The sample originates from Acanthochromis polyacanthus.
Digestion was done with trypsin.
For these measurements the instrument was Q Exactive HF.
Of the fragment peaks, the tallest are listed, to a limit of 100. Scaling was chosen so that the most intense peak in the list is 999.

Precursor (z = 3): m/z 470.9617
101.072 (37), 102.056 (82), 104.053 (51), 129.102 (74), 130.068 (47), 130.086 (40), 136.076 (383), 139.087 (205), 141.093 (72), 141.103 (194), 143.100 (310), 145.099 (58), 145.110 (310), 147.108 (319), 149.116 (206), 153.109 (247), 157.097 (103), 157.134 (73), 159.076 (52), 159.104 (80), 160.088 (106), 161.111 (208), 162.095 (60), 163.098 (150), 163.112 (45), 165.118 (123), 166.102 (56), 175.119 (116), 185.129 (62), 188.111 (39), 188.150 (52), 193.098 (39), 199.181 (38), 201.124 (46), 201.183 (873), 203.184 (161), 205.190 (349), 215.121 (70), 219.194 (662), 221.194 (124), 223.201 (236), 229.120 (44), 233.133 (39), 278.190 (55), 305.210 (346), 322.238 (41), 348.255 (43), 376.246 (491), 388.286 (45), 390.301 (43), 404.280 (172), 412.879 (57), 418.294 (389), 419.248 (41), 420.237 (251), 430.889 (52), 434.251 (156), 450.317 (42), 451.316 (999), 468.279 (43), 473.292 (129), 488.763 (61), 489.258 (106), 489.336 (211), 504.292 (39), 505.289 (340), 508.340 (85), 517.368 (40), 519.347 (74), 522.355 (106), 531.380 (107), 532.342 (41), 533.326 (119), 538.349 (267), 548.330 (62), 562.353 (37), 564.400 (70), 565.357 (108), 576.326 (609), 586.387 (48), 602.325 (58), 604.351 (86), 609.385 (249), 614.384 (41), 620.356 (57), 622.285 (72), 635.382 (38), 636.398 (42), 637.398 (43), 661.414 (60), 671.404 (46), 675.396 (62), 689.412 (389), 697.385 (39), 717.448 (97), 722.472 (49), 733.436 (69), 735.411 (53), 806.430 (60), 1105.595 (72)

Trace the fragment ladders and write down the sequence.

Neutral mass 1409.863 Da (precursor m/z 470.9617, 3+).

Here is the y series, read from the C-terminus and starting from water plus a proton (19.018):
y1 451.316: +432.298 = K(+304.21)
y2 538.349: +87.033 = S
y3 609.385: +71.036 = A
y4 722.472: +113.087 = L/I
Delta mass, final y ion to intact peptide (MH+): 688.40 = a gap, left open

Take a proton (1.007) as the start and read the b series from the N-terminus:
b1 376.246: +375.239 = A with the terminal +304.21
b2 505.289: +129.043 = E
b3 576.326: +71.037 = A
b4 689.412: +113.086 = L/I

The matched sequence, [iTRAQ8plex]-AEALIASK[iTRAQ8plex], has a theoretical mass of 1409.870 Da. Telling L from I takes more than these masses.

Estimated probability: 99%
What each peak is: 102.056 = E immonium; 305.210 = intact tag; 348.255 = a1; 376.246 = b1; 451.316 = y1; 505.289 = b2; 538.349 = y2; 548.330 = a3; 576.326 = b3; 609.385 = y3; 661.414 = a4; 671.404 = b4-H2O; 689.412 = b4; 722.472 = y4